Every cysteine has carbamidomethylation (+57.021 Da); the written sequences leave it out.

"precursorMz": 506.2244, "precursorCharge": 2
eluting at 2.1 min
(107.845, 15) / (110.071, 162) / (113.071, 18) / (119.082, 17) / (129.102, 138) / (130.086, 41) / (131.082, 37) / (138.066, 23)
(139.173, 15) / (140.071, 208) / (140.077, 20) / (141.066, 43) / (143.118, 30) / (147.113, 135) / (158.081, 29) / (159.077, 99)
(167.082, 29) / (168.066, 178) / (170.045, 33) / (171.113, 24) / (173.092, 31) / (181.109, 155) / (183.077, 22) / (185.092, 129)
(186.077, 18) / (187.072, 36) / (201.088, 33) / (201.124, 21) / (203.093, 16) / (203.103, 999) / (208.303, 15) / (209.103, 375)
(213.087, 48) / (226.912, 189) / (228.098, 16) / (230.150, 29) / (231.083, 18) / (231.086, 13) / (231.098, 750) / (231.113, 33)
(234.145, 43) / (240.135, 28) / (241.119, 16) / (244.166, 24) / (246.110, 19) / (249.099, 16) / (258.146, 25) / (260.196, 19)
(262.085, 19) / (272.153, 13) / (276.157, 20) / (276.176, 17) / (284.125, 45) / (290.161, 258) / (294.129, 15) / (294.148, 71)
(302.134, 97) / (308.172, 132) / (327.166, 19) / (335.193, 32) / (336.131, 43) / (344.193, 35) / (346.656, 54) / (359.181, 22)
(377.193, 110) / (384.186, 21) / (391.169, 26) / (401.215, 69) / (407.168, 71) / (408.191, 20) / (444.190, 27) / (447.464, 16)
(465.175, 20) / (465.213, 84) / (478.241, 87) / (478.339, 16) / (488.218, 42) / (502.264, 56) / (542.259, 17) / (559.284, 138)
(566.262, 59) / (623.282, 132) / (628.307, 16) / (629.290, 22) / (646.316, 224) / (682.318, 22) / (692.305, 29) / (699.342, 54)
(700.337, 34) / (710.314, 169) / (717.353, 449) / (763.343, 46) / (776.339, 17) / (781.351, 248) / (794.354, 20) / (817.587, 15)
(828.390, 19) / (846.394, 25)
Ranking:
  TEASGTGNM[+15.9949]K	0.99
Matched intensity: 55%
Bonds covered: 8 of 9
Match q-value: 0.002
Observed mass: 1010.434 Da
Residues whose order the peaks leave open: T1-E2
Peak assignments: 203.10 a2, 231.10 b2, 717.35 y8-CH4SO, 781.35 y8, 646.32 y7-CH4SO, 710.31 y7, 559.28 y6-CH4SO, 129.10 y1-H2O, 147.11 y1, 623.28 y6, 302.13 b3, 465.21 y4, 294.15 y2, 401.22 y4-CH4SO, 566.26 y5, 502.26 y5-CH4SO, 346.66 y7-H2O++, 213.09 b2-H2O, 763.34 y8-H2O, 284.13 b3-H2O, 130.09 y1-NH3, 344.19 y3-CH4SO, 692.31 y7-H2O, 230.15 y2-CH4SO, 391.17 y3-NH3, 846.39 y9-CH4SO, 408.19 y3, 246.11 internal-SGT, 228.10 internal-SGT-H2O

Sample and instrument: The proteins had been digested by trypsin. Tandem mass spectra were obtained on Orbitrap Exploris 480 by means of HCD fragmentation.